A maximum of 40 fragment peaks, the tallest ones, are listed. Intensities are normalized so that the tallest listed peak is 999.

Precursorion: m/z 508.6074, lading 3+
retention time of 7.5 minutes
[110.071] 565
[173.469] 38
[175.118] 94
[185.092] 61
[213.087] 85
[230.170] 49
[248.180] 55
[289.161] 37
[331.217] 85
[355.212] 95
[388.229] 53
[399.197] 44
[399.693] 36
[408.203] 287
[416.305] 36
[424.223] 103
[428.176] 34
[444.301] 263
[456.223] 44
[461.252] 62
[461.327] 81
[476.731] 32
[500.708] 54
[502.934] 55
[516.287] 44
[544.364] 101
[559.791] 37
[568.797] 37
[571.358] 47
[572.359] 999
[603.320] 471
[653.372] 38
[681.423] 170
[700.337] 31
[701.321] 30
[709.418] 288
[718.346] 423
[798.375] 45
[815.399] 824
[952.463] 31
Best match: [TMT6plex]-TIQHPDSQVNR
Probability: 99%
Next best: -
Modifications: a TMT 6/10/11-plex tag on the N-terminus
Intensity explained: 92%
From protein: Target of rapamycin complex subunit LST8 (CTHT_0062750, G0SE76)
Position in protein: 27-37
Observed mass: 1522.800 Da
Peak annotations:
  572.359 b3
  815.399 y7
  110.071 imm H
  603.320 y5
  718.346 y6
  709.418 b4
  408.203 y7^2
  444.301 b2
  681.423 a4
  544.364 a3
  355.212 b4^2
  175.118 y1
  213.087 int. PD
  331.217 b1
  461.252 b6^2
  185.092 int. PD-CO
  502.934 precursor-NH3^3
  388.229 y3
  230.170 intact tag
  798.375 y7-NH3
  516.287 y4
  399.197 y7-H2O^2
  289.161 y2
  559.791 b8-H2O^2
  568.797 b8^2
  399.693 y7-NH3^2
  416.305 a2
  428.176 int. PDSQ
  476.731 y8^2
  952.463 y8
  700.337 y6-H2O
  701.321 y6-NH3

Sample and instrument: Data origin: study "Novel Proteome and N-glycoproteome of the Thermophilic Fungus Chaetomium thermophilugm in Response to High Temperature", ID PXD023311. The biological material was derived from Thermochaetoides thermophila. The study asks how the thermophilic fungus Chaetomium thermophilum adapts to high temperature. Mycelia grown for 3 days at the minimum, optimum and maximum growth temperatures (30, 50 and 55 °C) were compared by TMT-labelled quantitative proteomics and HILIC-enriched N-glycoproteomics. Recorded for this sample: strain: CGMCC 3.17990; material: mycelium; medium: CCM medium; time: 3 days growth; temperature: 30, 50 and 55 °C mixed in one TMT set; fraction: 16. Proteins were digested with trypsin. Recorded with HCD fragmentation (instrument: Q Exactive Plus).